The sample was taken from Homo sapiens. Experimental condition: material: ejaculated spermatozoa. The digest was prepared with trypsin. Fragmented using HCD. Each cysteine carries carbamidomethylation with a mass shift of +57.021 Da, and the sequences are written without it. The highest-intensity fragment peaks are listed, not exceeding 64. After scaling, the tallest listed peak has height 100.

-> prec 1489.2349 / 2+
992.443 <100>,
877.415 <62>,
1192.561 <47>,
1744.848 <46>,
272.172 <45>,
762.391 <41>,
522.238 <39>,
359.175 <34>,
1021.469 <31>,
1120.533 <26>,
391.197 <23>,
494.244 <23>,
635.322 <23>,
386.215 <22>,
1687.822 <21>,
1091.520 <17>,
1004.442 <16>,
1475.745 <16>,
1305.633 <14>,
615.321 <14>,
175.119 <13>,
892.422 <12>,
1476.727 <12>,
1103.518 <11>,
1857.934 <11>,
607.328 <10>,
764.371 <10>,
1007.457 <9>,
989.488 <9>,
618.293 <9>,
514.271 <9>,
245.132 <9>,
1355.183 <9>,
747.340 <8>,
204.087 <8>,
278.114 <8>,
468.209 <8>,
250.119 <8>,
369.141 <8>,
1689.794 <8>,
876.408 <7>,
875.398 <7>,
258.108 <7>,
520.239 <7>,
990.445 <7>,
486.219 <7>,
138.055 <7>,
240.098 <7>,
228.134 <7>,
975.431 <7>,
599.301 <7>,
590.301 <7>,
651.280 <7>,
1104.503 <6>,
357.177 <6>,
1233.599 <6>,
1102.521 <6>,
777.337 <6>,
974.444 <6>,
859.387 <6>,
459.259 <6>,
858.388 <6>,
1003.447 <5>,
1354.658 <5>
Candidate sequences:
* MLNYIEQEVIGPDGLITVN[Deamidated]DFTQNPR [99%]
Modifications: deamidation on N19; Theoretical neutral mass: 2976.4539 Da; Mass error: +0.5 ppm; From protein: Ropporin-1B (ROPN1B, Q9BZX4); Taxon: Homo sapiens; Stretches of unproven order: M1-L2, P12-D13, G14-L15
Peak labels:
175.119 y1
228.134 int(LN)
240.098 int(EQ-H2O)
245.132 b2
250.119 int(NY-CO)
258.108 int(EQ)
272.172 y2
278.114 int(NY)
357.177 int(QEV)
359.175 b3
386.215 y3
391.197 int(LNY)
486.219 int(EQEV)
494.244 a4
514.271 y4
520.239 int(NYIE)
522.238 b4
607.328 a5
615.321 y5
618.293 b5-NH3
635.322 b5
747.340 b6-NH3
762.391 y6
764.371 b6
875.398 b7-NH3
876.408 b7-NH3 isotope
877.415 y7
892.422 b7
992.443 y8
1003.447 b8-H2O
1004.442 b8-NH3
1021.469 b8
1091.520 y9
1102.521 b9-H2O
1120.533 b9
1192.561 y10
1305.633 y11
1475.745 y13
1687.822 y15
1744.848 y16
1857.934 y17